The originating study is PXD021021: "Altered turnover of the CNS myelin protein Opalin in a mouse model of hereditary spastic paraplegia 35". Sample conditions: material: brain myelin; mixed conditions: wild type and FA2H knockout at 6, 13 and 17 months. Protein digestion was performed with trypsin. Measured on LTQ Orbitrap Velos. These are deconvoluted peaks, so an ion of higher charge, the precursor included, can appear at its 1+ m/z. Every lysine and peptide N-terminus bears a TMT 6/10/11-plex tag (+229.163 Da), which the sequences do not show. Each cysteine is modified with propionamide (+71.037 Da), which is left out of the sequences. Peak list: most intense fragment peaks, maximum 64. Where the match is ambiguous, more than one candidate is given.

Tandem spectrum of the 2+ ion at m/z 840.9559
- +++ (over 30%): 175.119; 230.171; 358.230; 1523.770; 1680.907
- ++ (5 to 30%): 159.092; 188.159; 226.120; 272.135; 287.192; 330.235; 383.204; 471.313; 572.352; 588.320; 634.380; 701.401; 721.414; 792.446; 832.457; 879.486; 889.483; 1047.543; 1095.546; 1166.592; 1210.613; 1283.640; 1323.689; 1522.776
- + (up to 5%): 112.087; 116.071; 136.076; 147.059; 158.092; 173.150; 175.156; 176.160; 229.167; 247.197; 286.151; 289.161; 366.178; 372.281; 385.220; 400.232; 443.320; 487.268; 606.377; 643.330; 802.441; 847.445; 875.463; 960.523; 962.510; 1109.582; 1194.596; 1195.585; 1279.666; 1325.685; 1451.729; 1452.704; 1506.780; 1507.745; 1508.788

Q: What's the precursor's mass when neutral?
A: First m/z − 1.00728, then × 2: 1679.897 Da.

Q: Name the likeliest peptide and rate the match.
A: QLYSASTEGLLNR
How sure: high

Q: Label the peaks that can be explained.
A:
mz,ion
112.087,R-NH3 immonium
136.076,Y immonium
158.092,y1-NH3
175.119,y1
230.171,cleaved tag
272.135,y2-NH3
289.161,y2
330.235,a1
358.230,b1
385.220,y3-NH3
443.320,a2
471.313,b2
572.352,y5
606.377,a3
634.380,b3
701.401,y6
721.414,b4
792.446,b5
802.441,y7
832.457,precursor-NH3²⁺
879.486,b6
889.483,y8
960.523,y9
962.510,b7-H2O
1047.543,y10
1109.582,b8
1166.592,b9
1210.613,y11
1279.666,b10
1323.689,y12
1506.780,b12
1680.907,precursor

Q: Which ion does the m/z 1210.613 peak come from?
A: m/z 1210.613 is assigned as y11, that is, the last 11 residues (YSASTEGLLNR), charge 1+.

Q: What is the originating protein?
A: Inactive dipeptidyl peptidase 10 (Dpp10, Q6NXK7), residues 452 to 464.

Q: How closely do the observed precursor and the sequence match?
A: Theory gives m/z 840.9595; the error is then -4.3 ppm.

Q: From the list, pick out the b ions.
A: b1, b2, b3, b4, b5, b6, b8, b9, b10 and b12.